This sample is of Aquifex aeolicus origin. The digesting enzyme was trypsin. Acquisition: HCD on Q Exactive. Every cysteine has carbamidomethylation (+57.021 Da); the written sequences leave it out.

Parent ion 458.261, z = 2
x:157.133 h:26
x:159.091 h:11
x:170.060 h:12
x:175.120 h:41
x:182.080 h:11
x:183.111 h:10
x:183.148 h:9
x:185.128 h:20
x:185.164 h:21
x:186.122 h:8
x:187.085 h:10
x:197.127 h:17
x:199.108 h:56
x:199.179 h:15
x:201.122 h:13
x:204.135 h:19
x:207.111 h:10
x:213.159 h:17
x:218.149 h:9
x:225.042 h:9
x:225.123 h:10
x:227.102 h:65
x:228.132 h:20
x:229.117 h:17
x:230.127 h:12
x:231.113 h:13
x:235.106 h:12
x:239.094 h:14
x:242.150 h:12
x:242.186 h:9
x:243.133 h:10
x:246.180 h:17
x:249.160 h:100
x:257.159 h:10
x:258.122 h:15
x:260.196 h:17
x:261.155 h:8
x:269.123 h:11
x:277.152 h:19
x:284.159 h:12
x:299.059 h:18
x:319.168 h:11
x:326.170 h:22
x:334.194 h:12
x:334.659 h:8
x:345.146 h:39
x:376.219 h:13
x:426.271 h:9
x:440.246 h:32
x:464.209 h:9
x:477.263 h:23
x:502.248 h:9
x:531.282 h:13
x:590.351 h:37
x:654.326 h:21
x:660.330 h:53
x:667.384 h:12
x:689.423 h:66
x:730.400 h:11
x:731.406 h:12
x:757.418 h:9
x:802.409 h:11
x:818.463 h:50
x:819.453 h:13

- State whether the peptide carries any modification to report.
  No, there is none to report.

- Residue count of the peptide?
  9 residues in total.

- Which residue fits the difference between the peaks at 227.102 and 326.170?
  The residue mass of valine (V) is 99.068, which matches the gap of 99.068.

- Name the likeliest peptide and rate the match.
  {"PEVLTSAAK": "very high, 99%"}

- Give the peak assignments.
  a2 at 199.108 | y2-17 at 201.122 | y2 at 218.149 | b2 at 227.102 | y5-18^2 at 230.127 | b3 at 326.170 | y4 at 376.219 | y5 at 477.263 | y6 at 590.351 | y7 at 689.423 | y8 at 818.463

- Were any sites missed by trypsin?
  The peptide contains none.

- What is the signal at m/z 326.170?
  The peak at m/z 326.170 belongs to b3, i.e. the first 3 residues (PEV), charge 1+.

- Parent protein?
  Uncharacterized protein aq_2175 (aq_2175, O67924), residues 63 to 71.